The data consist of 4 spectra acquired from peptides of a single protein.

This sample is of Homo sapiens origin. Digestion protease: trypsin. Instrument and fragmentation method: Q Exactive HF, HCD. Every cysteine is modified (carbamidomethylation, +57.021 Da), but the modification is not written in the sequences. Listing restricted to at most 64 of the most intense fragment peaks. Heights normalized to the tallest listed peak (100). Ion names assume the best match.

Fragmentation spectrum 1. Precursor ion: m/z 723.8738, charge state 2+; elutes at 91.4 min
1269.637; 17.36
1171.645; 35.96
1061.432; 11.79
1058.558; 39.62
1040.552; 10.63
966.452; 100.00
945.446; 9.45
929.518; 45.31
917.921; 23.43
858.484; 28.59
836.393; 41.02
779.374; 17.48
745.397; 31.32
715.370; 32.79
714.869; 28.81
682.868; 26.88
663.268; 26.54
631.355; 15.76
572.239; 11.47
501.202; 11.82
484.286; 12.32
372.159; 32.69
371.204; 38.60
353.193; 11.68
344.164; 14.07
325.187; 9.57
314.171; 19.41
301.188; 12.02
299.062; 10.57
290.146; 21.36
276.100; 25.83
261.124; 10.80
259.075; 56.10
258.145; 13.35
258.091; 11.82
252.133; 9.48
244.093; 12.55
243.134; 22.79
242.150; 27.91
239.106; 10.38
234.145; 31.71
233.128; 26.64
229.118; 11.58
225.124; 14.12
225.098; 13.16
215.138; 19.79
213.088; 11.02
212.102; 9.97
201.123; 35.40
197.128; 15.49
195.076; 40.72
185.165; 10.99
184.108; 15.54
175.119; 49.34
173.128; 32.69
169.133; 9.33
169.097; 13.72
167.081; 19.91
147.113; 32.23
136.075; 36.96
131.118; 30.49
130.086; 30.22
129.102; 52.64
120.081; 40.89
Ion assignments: 120.081 F immonium; 129.102 y1-H2O; 130.086 y1-NH3; 147.113 y1; 212.102 b2-CH4SO; 215.138 int. LE-CO; 225.098 int. HS; 225.124 int. LE-H2O; 234.145 y2; 243.134 int. LE; 258.091 b2-H2O; 259.075 b2-NH3; 261.124 int. M[Oxidation]L; 276.100 b2; 314.171 int. LEA; 325.187 b3-CH4SO; 353.193 y3-H2O; 371.204 y3; 372.159 b3-NH3; 484.286 y4; 501.202 b4-NH3; 572.239 b5-NH3; 631.355 y5; 714.869 p-H2O++; 715.370 p-H2O++ isotope; 745.397 y6; 858.484 y7; 929.518 y8; 945.446 b8-H2O; 1040.552 y9-H2O; 1058.558 y9; 1171.645 y10
Interpretation: QM[Oxidation]LEALNFLHSK
Conf.: confident, 99%

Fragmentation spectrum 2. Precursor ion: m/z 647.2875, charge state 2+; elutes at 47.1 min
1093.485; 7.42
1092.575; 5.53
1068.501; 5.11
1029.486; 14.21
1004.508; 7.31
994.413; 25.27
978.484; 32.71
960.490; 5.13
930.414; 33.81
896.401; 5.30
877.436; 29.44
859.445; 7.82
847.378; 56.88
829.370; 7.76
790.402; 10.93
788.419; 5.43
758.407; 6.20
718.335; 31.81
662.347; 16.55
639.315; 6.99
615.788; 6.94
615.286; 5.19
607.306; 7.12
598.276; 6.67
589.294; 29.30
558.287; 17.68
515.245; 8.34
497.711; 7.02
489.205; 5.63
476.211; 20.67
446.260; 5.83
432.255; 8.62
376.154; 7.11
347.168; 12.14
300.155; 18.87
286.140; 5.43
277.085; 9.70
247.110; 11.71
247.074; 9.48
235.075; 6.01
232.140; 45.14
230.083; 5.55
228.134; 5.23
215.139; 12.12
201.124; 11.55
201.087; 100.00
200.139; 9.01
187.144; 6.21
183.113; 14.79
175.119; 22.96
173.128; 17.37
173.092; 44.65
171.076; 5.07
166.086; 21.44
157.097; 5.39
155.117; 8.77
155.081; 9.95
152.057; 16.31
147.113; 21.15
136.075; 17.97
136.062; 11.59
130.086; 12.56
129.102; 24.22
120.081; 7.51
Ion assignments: 173.092 a2; 175.119 y1; 201.087 b2; 232.140 y2; 247.110 int. VM[Oxidation]; 277.085 int. M[Oxidation]E; 300.155 b3; 347.168 y3; 376.154 int. EVM[Oxidation]; 476.211 y4; 497.711 y8++; 589.294 y5; 615.286 p-CH4SO++; 615.788 p-CH4SO++ isotope; 718.335 y6; 829.370 y7-H2O; 847.378 y7; 930.414 y8-CH4SO; 994.413 y8; 1029.486 y9-CH4SO; 1093.485 y9
Interpretation: AEVM[Oxidation]EEIEDGR
Conf.: confident, 99%

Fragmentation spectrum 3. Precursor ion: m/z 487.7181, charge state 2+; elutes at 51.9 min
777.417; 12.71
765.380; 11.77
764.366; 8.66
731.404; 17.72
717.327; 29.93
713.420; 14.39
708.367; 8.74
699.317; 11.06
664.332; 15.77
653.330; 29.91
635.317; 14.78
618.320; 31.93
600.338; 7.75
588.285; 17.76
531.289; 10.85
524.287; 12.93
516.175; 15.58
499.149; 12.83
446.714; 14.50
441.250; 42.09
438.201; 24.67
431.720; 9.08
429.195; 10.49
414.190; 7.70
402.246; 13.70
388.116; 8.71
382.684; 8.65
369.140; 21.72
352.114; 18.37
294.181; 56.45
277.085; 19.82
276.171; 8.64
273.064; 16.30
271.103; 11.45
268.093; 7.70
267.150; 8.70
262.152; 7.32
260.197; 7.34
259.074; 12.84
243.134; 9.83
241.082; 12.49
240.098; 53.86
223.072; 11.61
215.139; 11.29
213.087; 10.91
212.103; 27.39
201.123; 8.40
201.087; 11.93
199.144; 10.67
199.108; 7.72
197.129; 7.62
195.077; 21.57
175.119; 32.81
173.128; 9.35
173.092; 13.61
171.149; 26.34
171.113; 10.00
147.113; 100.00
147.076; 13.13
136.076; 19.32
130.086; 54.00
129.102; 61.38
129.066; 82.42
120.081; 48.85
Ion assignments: 120.081 F immonium; 129.102 y1-H2O; 130.086 y1-NH3; 147.113 y1; 240.098 b2-H2O; 241.082 b2-NH3; 276.171 y2-H2O; 294.181 y2; 369.140 b3-H2O; 414.190 y6-H2O++; 441.250 y3; 516.175 b4-H2O; 524.287 y4-CH4SO; 588.285 y4; 653.330 y5-CH4SO; 699.317 y5-H2O; 717.327 y5
Interpretation: EQEM[Oxidation]FFK
Conf.: confident, 99%

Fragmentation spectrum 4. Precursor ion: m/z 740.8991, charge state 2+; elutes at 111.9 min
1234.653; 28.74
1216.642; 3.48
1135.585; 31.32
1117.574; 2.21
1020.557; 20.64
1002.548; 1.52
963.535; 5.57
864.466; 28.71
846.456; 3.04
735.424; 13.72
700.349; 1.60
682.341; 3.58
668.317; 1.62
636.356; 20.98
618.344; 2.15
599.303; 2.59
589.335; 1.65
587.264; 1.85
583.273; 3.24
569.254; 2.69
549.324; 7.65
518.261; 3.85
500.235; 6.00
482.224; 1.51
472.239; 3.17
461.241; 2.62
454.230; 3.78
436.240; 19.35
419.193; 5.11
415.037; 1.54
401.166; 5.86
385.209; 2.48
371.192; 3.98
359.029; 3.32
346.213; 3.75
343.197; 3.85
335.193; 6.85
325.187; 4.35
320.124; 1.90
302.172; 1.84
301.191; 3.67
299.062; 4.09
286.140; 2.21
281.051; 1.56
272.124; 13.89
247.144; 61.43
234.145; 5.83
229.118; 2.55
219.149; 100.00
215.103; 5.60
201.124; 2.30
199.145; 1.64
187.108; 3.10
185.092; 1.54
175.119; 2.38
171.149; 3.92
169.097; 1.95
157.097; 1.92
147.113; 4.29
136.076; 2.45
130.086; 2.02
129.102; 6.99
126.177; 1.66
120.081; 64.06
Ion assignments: 120.081 F immonium; 129.102 y1-H2O; 130.086 y1-NH3; 147.113 y1; 157.097 int. GV; 169.097 int. VS-H2O; 171.149 int. VV-CO; 187.108 int. VS; 199.145 int. VV; 201.124 int. SI; 215.103 int. VD; 219.149 a2; 229.118 int. VE; 234.145 y2; 247.144 b2; 272.124 int. VDG; 286.140 int. GVE; 302.172 int. SIT; 335.193 y3; 346.213 b3; 371.192 int. VVDG; 385.209 int. GVEV; 401.166 int. DGVE; 436.240 y4; 461.241 b4; 518.261 b5; 549.324 y5; 618.344 y6-H2O; 636.356 y6; 735.424 y7; 846.456 y8-H2O; 864.466 y8; 963.535 y9; 1002.548 y10-H2O; 1020.557 y10; 1117.574 y11-H2O; 1135.585 y11; 1216.642 y12-H2O; 1234.653 y12
Interpretation: FVVDGVEVSITTSK
Conf.: confident, 99%

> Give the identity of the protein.
Serine/threonine-protein kinase 10 (STK10, O94804).

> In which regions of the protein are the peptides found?
QMLEALNFLHSK (140-151), AEVMEEIEDGR (312-322), FVVDGVEVSITTSK (533-546), EQEMFFK (934-940).

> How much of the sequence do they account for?
5% (44 of 968 residues).